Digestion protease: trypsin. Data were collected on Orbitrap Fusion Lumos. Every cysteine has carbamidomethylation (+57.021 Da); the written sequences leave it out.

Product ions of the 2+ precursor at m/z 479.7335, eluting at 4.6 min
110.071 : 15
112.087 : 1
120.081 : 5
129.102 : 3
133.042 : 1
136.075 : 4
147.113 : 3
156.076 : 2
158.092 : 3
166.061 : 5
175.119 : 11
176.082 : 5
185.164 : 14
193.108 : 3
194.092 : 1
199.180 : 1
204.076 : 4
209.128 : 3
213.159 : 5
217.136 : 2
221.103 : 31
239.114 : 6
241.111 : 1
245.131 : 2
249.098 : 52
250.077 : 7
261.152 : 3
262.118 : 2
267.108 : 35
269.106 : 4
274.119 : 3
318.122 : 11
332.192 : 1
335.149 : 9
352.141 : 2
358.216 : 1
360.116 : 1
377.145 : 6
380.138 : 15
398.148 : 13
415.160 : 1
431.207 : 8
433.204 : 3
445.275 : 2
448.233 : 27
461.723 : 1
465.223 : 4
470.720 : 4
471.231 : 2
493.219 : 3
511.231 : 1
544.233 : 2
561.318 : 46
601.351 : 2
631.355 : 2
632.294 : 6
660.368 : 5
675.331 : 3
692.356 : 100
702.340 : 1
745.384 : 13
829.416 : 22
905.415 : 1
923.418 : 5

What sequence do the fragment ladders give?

Precursor m/z 479.7335, charge 2+, neutral mass 957.452 Da.

y ions, from the C-terminus, starting at water plus a proton (19.018):
y1 175.119: +156.101 = R
y2 335.149: +160.030 = C(+57.02)
y3 448.233: +113.084 = L/I
y4 561.318: +113.085 = L/I
y5 692.356: +131.038 = M
y6 829.416: +137.060 = H
End of the y ladder to MH+: 129.04 = E

b fragments, read from the N-terminus, starting with one proton (1.007):
b2 267.108: +266.101 = perhaps E + H (order unknown)
b3 398.148: +131.040 = M
b4 511.231: +113.083 = L/I
The whole peptide (MH+ - H2O) lies 429.22 above the last b ion, matching a gap of unknown composition

The match is the peptide EHMILCR. Its calculated mass is 957.452 Da. Caveat: nothing in these steps tells L from I.

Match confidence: confident, 99%
Peak annotations: H immonium 110.071, R-NH3 immonium 112.087, C(cam) immonium 133.042, y(1)-NH3 158.092, y(1) 175.119, MI-CO internal 217.136, a(2) 239.114, HM-CO internal 241.111, MI internal 245.131, b(2)-H2O 249.098, b(2) 267.108, HM internal 269.106, LC internal 274.119, y(2)-NH3 318.122, y(2) 335.149, MIL internal 358.216, b(3)-H2O 380.138, b(3) 398.148, y(3)-NH3 431.207, y(3) 448.233, b(4)-H2O 493.219, b(4) 511.231, y(4) 561.318, y(5)-NH3 675.331, y(5) 692.356, y(6) 829.416